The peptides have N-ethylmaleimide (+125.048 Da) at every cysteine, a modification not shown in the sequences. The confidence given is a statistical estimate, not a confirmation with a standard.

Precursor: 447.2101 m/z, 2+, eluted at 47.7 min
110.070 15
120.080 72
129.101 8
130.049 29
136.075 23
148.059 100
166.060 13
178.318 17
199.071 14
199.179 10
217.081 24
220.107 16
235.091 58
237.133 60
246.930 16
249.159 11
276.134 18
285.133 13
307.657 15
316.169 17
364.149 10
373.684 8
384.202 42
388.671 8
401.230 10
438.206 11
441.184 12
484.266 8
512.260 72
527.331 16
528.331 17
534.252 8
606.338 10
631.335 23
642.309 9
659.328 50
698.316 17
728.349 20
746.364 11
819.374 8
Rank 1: VHFQFSE (98%)
Mods: none
Calculated monoisotopic mass: 892.4079 Da
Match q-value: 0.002
Cleavage: one end was not made by the enzyme
Order not fixed by the main ion series: V1-H2
Peak annotations: y1 at 148.059; y2 at 235.091; b2 at 237.133; b3 at 384.202; b4 at 512.260; b5 at 659.328; b6 at 746.364; b6^2 at 373.684; y1-H2O at 130.049; y2-H2O at 217.081; y3-H2O at 364.149; y6-H2O^2 at 388.671; b5-NH3 at 642.309; b6-H2O at 728.349; a4 at 484.266; a5 at 631.335; prec-H2O^2 at 438.206; int(FQ) at 276.134; int(HF) at 285.133; Imm-H at 110.070; Imm-F at 120.080

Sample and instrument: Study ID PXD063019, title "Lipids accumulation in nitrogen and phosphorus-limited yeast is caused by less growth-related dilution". Organisms in this study: Yarrowia lipolytica and Rhodotorula toruloides. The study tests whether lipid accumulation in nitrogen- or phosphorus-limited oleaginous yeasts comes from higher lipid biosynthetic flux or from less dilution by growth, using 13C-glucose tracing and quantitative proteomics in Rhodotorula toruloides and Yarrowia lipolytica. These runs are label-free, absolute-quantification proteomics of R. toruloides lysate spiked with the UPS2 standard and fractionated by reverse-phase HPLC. Sample conditions: strain: IFO0880; material: cells; method: label-free data-dependent acquisition, Orbitrap Fusion Lumos. Digestion enzyme: trypsin. Fragmentation technique: HCD.